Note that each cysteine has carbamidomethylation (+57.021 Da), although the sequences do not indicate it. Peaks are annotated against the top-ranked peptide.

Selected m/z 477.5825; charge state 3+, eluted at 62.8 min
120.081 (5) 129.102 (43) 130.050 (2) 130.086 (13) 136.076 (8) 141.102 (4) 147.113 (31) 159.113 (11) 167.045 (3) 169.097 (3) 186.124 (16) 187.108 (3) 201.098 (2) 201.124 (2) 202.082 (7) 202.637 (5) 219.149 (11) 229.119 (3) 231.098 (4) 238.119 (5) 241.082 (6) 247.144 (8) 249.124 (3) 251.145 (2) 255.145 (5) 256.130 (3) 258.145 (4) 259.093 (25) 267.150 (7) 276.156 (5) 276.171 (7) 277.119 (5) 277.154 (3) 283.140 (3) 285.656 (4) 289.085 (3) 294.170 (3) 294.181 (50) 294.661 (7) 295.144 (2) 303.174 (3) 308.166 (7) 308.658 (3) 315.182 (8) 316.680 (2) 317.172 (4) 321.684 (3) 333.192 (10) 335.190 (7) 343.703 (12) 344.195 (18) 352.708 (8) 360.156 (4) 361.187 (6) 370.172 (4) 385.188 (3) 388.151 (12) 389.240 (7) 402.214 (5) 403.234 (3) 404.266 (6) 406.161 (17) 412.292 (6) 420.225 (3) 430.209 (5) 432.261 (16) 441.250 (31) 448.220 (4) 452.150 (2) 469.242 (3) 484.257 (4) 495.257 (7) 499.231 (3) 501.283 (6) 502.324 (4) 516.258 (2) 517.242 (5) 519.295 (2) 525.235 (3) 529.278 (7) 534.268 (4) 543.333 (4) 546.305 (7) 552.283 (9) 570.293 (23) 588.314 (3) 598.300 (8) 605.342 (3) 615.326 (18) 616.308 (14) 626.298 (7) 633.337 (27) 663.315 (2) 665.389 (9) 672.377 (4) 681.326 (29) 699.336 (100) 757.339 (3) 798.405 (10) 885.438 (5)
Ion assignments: F immonium at 120.08, y1-H2O+ at 129.10, y1-NH3+ at 130.09, y1+ at 147.11, int SV-CO at 159.11, b2-NH3+ at 169.10, b2+ at 186.12, int SV at 187.11, int VE-CO at 201.12, int NS at 202.08, int FV-CO at 219.15, int VE at 229.12, int EE-CO at 231.10, int EE-H2O at 241.08, int FV at 247.14, int EF-CO at 249.12, int EE at 259.09, int FF-CO at 267.15, y2-H2O+ at 276.17, int EF at 277.12, y2-NH3+ at 277.15, y2+ at 294.18, int FF at 295.14, b6-H2O++ at 308.17, b6-NH3++ at 308.66, b3-H2O+ at 315.18, b6++ at 317.17, b3+ at 333.19, int FVN at 361.19, int EEF-H2O at 388.15, a4+ at 404.27, int EEF at 406.16, b4+ at 432.26, y3+ at 441.25, int FVNS at 448.22, b5-NH3+ at 529.28, b5+ at 546.31, y4-H2O+ at 552.28, y4+ at 570.29, a6+ at 605.34, b6-H2O+ at 615.33, b6-NH3+ at 616.31, b6+ at 633.34, y5-H2O+ at 681.33, y5+ at 699.34, y6+ at 798.41, y7+ at 885.44
Matches:
1) GKFVNSVEEFFK, near certain, 99%
Mods: none | Chemical formula: C68H99N15O19 | Calculated mass: 1429.7242 Da | Error: +1.1 ppm | Matched intensity: 72% | Bond coverage: 10 of 11 | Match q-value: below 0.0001 | Measured neutral mass: 1429.726 Da | Stretches of unproven order: G1-K2

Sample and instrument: The study covers Sulfurospirillum multivorans and Sulfurospirillum cavolei NBRC 109482. The proteins had been digested by trypsin. The mass spectrometer used was Orbitrap Fusion, with HCD as the fragmentation method.